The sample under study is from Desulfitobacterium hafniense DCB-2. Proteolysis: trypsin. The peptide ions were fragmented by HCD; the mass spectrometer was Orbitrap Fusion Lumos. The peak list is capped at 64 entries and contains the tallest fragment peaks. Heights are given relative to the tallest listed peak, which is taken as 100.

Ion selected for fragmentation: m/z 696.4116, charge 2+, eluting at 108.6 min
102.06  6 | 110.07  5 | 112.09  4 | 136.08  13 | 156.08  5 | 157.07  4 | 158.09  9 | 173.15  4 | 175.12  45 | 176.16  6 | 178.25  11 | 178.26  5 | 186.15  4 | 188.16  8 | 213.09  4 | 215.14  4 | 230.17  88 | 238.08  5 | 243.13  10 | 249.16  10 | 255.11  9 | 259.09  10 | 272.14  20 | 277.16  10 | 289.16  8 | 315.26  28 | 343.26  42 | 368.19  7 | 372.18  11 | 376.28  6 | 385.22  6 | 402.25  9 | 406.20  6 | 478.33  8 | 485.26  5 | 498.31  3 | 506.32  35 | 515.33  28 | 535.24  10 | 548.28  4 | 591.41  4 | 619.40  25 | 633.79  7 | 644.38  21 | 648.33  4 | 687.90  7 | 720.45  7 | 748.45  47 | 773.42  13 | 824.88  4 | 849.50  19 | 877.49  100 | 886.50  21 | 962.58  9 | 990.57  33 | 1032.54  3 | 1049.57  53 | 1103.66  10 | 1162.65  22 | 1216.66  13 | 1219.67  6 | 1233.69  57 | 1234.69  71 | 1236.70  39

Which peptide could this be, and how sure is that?
- (tmt)-LYLEEILNR (0.99)

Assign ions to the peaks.
175.12 y1, 289.16 y2, 402.25 y3, 515.33 y4, 644.38 y5, 773.42 y6, 886.50 y7, 1049.57 y8, 343.26 b1, 506.32 b2, 619.40 b3, 748.45 b4, 877.49 b5, 990.57 b6, 1103.66 b7, 158.09 y1-NH3, 272.14 y2-NH3, 385.22 y3-NH3, 498.31 y4-NH3, 1032.54 y8-NH3, 315.26 a1, 478.33 a2, 591.41 a3, 720.45 a4, 849.50 a5, 962.58 a6, 687.90 precursor-NH3 2+, 215.14 internal LE-CO, 243.13 internal LE, 249.16 internal YL-CO, 259.09 internal EE, 277.16 internal YL, 372.18 internal LEE, 406.20 internal YLE, 485.26 internal LEEI, 535.24 internal YLEE, 102.06 imm. E, 112.09 imm. R-NH3, 136.08 imm. Y, 230.17 intact tag

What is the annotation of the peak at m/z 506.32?
m/z 506.32 represents b2, namely the first 2 residues (LY), charge 1+.